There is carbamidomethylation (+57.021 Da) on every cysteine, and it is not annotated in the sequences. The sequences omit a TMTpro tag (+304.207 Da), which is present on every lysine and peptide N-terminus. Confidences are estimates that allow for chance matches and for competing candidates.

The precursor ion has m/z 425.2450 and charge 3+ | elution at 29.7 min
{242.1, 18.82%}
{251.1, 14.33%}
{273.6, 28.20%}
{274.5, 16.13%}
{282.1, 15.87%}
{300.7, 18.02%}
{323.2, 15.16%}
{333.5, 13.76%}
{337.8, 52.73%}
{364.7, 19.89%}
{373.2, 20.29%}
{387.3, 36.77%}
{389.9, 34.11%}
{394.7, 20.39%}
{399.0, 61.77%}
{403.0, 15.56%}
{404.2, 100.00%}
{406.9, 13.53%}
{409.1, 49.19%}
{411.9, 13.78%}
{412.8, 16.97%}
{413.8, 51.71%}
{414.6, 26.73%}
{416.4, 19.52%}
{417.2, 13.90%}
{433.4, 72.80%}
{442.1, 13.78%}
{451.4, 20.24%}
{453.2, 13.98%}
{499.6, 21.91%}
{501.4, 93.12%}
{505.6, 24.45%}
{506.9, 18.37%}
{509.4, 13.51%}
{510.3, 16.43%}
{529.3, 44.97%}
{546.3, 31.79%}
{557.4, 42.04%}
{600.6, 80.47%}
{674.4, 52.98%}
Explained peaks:
mz,ion
501.4,y5
251.1,y5^2+
600.6,y6
300.7,y6^2+
364.7,y7^2+
433.4,b2
546.3,b3
674.4,b4
387.3,b5^2+
Candidates: {"GALQVGDGPR": "probable, 90%"}
Modified residues: only the fixed ones
Calculated mass: 1272.7111 Da
Share of listed intensity explained: 33%
Bonds covered: 4 of 9
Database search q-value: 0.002
Neutral mass: 1272.713 Da
Residues the ladder does not order: G1-A2, G6-R10

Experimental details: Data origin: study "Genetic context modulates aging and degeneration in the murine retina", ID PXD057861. This sample is of Mus musculus origin. The sample: material: retina; mixed conditions: nine mouse strains at 4, 12 and 18 months, both sexes, plus pooled carrier channel. The protease here was trypsin. Measured on Orbitrap Eclipse (CID). Fragments were measured at unit resolution, so match them within 0.5 m/z.